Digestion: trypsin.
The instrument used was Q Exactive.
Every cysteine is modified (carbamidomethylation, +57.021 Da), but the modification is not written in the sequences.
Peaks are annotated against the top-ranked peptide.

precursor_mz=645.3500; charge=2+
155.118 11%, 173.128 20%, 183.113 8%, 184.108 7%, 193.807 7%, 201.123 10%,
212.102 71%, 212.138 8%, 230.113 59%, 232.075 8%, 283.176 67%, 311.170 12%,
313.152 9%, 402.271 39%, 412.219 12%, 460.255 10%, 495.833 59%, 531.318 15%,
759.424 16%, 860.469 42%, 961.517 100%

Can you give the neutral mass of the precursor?
Take the m/z, subtract 1.00728, multiply what remains by 2, and you get 1288.685 Da.

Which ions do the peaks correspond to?
y4 at 402.27 | y5 at 531.32 | y7 at 759.42 | y8 at 860.47 | y9 at 961.52 | b3 at 230.11 | b3-H2O at 212.10 | b4-H2O at 311.17 | b5-H2O at 412.22 | internal TV-CO at 173.13 | internal TV-H2O at 183.11 | internal TV at 201.12

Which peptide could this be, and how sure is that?
AGTVTTDLEAAIK (prob. 0.99)

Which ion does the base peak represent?
The m/z 961.517 peak is y9, meaning the last 9 residues (TTDLEAAIK), charge 1+.

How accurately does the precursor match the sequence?
Error -1.5 ppm vs. calculated m/z 645.3510.